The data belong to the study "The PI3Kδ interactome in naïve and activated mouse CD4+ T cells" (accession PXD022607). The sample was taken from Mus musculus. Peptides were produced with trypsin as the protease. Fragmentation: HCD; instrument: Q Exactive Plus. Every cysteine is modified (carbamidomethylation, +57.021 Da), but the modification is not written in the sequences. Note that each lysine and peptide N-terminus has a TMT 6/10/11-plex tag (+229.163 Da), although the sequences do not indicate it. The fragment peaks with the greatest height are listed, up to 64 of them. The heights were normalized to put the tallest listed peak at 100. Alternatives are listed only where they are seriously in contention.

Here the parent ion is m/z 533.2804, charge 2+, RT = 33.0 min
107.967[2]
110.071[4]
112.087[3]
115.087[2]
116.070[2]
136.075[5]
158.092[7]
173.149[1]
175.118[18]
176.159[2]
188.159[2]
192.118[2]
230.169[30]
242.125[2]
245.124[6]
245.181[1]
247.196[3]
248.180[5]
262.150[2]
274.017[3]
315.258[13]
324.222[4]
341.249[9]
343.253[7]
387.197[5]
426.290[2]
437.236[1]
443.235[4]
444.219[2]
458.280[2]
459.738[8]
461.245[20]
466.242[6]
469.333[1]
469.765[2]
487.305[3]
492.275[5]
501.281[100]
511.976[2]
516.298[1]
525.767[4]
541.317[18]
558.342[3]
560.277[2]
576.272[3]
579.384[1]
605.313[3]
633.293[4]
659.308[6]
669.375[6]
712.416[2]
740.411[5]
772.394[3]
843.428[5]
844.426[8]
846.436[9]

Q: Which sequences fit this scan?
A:
1. LM[+15.9949]DQASR | secure, 99%

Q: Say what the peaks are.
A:
- y1, 175.118
- y2, 262.150
- y4, 461.245
- y5, 576.272
- b1, 343.253
- b3, 605.313
- y1-17, 158.092
- y2-17, 245.124
- y4-18, 443.235
- y4-17, 444.219
- y6-64, 659.308
- b2-64, 426.290
- b3-64, 541.317
- b4-64, 669.375
- b5-64, 740.411
- a1, 315.258
- precursor-64^2, 501.281
- Imm-R-17, 112.087
- tag ion, 230.169